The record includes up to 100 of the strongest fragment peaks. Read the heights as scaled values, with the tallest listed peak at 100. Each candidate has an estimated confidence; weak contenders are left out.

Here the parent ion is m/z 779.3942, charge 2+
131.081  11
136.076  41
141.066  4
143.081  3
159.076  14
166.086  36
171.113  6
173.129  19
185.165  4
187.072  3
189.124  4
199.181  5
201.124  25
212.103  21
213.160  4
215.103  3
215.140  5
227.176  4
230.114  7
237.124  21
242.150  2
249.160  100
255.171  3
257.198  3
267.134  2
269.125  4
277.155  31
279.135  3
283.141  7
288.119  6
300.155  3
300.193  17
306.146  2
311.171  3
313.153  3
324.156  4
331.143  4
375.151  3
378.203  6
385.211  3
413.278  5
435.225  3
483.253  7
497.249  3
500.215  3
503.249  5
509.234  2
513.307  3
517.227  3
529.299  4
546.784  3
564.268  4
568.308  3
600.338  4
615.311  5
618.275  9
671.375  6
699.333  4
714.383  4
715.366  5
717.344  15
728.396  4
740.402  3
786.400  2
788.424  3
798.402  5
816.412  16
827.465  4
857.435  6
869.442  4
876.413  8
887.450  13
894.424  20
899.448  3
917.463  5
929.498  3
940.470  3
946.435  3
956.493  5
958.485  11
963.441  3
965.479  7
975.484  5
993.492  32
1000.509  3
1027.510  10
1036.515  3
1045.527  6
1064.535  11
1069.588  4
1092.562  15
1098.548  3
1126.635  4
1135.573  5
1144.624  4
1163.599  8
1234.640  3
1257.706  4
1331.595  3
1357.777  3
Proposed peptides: {"YITGESKDVVAASAF": 0.99}
Molecular formula: C70H108N16O24 | Share of listed intensity explained: 54% | Backbone bonds with an ion: 11 of 14 | Protein match: Heat shock protein 90 (hsp-90, Q18688) | Taxon: Caenorhabditis elegans | Observed mass: 1556.774 Da | Order not fixed by the main ion series: Y1-I2, S6-D8
Peak annotations: 131.081 is internal TG-28; 136.076 is imm. Y; 141.066 is internal TG-18; 143.081 is internal AA; 159.076 is internal TG; 166.086 is y1; 171.113 is internal VA; 187.072 is internal GE; 212.103 is internal AAS-18; 215.103 is internal DV; 215.140 is internal IT; 230.114 is internal AAS; 237.124 is y2; 242.150 is internal VAA; 249.160 is a2; 277.155 is b2; 288.119 is internal TGE; 306.146 is y3-18; 324.156 is y3; 375.151 is internal TGES; 378.203 is b3; 385.211 is internal DVVA; 435.225 is b4; 497.249 is b9(2+); 546.784 is b10(2+); 564.268 is b5; 876.413 is b8-18; 894.424 is b8; 975.484 is b9-18; 993.492 is b9; 1092.562 is b10; 1163.599 is b11; 1234.640 is b12

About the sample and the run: The specimen is from Caenorhabditis elegans. The sample: strain: syp-4::ha(ie29); gfp::cosa-1(meIs8); genotype: HA-tagged SYP-4, GFP-tagged COSA-1; material: meiotic nuclei from germline; time: young adult (48 hours after L1); medium: peptone-enriched nematode growth medium with E. coli OP50; treatment: bait: anti-HA antibody (SYP-4::HA); extract: anti-HA immunoprecipitation, in-gel digestion. Proteolytic enzyme: chymotrypsin.